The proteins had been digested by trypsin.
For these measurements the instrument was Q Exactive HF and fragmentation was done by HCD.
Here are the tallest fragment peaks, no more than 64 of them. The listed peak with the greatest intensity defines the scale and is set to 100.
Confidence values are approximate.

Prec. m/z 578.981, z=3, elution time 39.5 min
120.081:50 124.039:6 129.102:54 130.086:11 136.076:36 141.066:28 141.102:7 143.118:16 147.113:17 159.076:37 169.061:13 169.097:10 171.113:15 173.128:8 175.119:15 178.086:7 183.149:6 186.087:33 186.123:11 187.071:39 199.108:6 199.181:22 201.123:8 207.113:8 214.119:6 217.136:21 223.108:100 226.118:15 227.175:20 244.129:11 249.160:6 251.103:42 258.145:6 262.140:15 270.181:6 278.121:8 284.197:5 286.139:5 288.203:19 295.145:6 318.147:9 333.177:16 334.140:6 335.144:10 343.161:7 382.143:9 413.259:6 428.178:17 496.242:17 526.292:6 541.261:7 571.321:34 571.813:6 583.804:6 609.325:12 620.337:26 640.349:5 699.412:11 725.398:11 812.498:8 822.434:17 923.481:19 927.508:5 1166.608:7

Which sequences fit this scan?
GEVGLLDKTGGVLYADK
Match confidence: confident

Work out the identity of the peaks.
[(129.102, "y1-H2O"), (130.086, "y1-NH3"), (136.076, "imm. Y"), (147.113, "y1"), (159.076, "a2"), (169.061, "b2-H2O"), (187.071, "b2"), (214.119, "internal-GGV"), (244.129, "y2-H2O"), (258.145, "a3"), (262.140, "y2"), (270.181, "internal-VGL"), (284.197, "internal-GLL"), (286.139, "b3"), (333.177, "y3"), (343.161, "b4"), (496.242, "y4"), (526.292, "y10^2"), (583.804, "y11^2"), (609.325, "y5"), (640.349, "y12^2"), (725.398, "y14^2"), (822.434, "y8"), (923.481, "y9"), (1166.608, "y11")]

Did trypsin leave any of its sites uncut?
1 missed, following K8.